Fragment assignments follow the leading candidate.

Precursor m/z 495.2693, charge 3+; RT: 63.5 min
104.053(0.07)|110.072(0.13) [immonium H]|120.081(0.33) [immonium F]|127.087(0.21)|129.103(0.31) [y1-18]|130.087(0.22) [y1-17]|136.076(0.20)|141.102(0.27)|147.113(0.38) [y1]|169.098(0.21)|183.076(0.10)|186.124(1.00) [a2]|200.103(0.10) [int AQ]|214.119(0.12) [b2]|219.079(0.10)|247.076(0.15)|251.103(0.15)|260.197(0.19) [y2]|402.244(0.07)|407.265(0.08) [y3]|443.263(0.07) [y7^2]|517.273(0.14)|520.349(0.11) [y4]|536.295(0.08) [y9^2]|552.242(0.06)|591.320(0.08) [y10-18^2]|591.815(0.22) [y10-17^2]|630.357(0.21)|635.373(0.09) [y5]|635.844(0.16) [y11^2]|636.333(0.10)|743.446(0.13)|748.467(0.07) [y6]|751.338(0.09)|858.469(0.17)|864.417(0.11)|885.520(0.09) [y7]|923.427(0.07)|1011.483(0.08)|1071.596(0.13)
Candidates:
1) NVAQGEHLDIFLK | 99%
Modifications: none; Molecular formula: C67H106N18O20; Precursor mass error: +2.0 ppm; Cleavages seen: 9 of 12; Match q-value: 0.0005; Source protein: Adenylate kinase (adk, Q18CH9); Stretches of unproven order: N1-V2, A3-Q4, G5-E6
Probably co-isolated: MDIIDNLR/2 at m/z 495.26, with 247.076 -> b2, 402.244 -> y3, 517.273 -> y4, 630.357 -> y5, 743.446 -> y6, 858.469 -> y7

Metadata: Organism: Clostridioides difficile 630. The study characterises CotL, a spore coat protein of Clostridioides difficile needed for assembly of the spore coat and exosporium. Shotgun proteomics of purified spores was used to identify spore proteins. Only one run, from strain 630 spores, is deposited here. Sample details: strain: 630; material: spores; extract: total spore proteins, urea 8 M. Enzyme used for proteolysis: trypsin. Acquisition: HCD on Q Exactive HF.